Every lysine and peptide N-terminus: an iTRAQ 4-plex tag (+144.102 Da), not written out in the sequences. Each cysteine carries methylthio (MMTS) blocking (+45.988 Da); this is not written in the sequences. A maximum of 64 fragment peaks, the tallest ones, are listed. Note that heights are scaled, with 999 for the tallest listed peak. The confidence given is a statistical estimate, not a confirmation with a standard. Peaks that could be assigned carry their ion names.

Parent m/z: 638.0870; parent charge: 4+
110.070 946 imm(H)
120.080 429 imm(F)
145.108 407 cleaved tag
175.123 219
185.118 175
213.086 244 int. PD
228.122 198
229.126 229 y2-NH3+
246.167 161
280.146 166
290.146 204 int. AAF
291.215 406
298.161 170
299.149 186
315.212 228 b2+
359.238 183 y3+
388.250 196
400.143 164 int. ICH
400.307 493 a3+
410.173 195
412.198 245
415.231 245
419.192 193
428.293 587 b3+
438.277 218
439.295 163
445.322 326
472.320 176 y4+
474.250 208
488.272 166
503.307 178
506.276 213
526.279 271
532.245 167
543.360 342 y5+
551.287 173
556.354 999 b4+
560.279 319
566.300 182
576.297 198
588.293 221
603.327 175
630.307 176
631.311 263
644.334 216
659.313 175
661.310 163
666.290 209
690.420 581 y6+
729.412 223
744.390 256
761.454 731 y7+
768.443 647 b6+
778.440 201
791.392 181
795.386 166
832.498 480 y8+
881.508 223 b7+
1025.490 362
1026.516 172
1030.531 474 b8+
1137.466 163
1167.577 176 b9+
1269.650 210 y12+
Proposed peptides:
1) LGIQPDICHLNEGHAAFAILAR [0.99]
Formula: C110[13C]3H181N32[15N]O30S2 | Explained intensity: 51% | Bond coverage: 14 of 21 | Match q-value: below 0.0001 | Protein: Alpha-glucan family phosphorylase (DN052_00435, A0A2W1KGM1) | Protein's organism: Acidithiobacillus ferrooxidans | Residues the ladder does not order: L1-G2, P5-D6, N11-H14, L20-R22

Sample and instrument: The sample under study is from Acidithiobacillus ferrooxidans ATCC 53993. Sample details: strain: ATCC 53993; material: cells; itraq mix: control (114), adapted to 100 mM CdSO4 (115), 60 min shock in 75 mM CdSO4 (116). For digestion, trypsin was used. Mass spectrometer used: TripleTOF 5600.